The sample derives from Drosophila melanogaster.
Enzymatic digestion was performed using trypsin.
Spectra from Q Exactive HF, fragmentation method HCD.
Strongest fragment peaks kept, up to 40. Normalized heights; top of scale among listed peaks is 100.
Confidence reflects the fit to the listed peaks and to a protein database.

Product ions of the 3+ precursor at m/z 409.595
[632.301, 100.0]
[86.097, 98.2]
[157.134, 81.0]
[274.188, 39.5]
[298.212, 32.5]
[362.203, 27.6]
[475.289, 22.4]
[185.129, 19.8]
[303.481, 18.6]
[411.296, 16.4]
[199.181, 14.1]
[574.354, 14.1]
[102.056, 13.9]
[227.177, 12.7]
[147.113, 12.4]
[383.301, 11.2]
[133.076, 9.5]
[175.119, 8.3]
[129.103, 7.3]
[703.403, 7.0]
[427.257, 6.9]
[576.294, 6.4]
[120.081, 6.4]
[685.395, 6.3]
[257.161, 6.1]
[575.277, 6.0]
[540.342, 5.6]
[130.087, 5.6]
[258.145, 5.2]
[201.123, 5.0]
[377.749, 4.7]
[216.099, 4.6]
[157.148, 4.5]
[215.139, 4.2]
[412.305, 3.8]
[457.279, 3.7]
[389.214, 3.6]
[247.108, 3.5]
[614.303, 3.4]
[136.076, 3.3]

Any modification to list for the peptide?
No reportable modification.

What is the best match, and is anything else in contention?
LIALIEVLSQK
ID confidence: 0.99

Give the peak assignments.
| m/z | ion |
|---|---|
| 86.10 | imm(L/I) |
| 102.06 | imm(E) |
| 129.10 | y1-H2O |
| 130.09 | y1-NH3 |
| 147.11 | y1 |
| 157.13 | IA-CO internal |
| 185.13 | IA internal |
| 199.18 | a2 |
| 201.12 | LS internal |
| 216.10 | SQ internal |
| 227.18 | b2 |
| 257.16 | y2-H2O |
| 258.15 | y2-NH3 |
| 298.21 | b3 |
| 362.20 | y3 |
| 383.30 | a4 |
| 411.30 | b4 |
| 427.26 | ALIE internal |
| 457.28 | y4-H2O |
| 475.29 | y4 |
| 574.35 | y5 |
| 685.40 | y6-H2O |
| 703.40 | y6 |